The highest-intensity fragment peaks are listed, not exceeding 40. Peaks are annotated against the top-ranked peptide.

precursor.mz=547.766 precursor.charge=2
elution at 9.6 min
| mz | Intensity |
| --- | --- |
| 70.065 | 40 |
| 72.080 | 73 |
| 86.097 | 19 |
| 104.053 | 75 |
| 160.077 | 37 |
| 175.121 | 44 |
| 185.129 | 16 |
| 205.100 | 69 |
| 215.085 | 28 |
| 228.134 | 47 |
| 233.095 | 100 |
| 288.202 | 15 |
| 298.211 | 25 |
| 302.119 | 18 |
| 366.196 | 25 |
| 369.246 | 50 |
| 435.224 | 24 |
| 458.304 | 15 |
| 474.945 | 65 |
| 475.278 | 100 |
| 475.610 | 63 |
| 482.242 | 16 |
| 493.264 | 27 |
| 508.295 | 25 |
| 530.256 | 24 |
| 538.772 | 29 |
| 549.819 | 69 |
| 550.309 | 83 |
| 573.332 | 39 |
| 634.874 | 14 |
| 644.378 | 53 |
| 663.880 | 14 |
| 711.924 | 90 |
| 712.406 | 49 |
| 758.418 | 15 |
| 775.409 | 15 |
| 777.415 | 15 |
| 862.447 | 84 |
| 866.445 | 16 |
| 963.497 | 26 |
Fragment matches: 233.095 = b2+, 862.447 = y8+, 104.053 = imm M, 72.080 = imm V, 205.100 = a2+, 644.378 = y6+, 175.121 = y1+, 573.332 = y5+, 538.772 = p-H2O++, 215.085 = b2-H2O+, 963.497 = y9+, 86.097 = imm L/I, 302.119 = b3-H2O+, 482.242 = y9++, 775.409 = y7+, 458.304 = y4+, 288.202 = y2+
Interpretation: MTSMADAVIR, 0.99
Modified residues: none | Monoisotopic mass: 1093.5260 Da | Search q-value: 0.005 | Organism: Pseudomonas putida | Observed mass: 1093.517 Da | Residues whose order the peaks leave open: A7-V8

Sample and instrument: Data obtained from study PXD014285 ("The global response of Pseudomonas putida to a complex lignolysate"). Source species: Pseudomonas putida KT2440. Experimental condition: strain: KT2440; material: cell pellet; time: 10 hours. The peptides result from digestion with trypsin. Acquisition instrument: 6550 iFunnel Q-TOF LC/MS.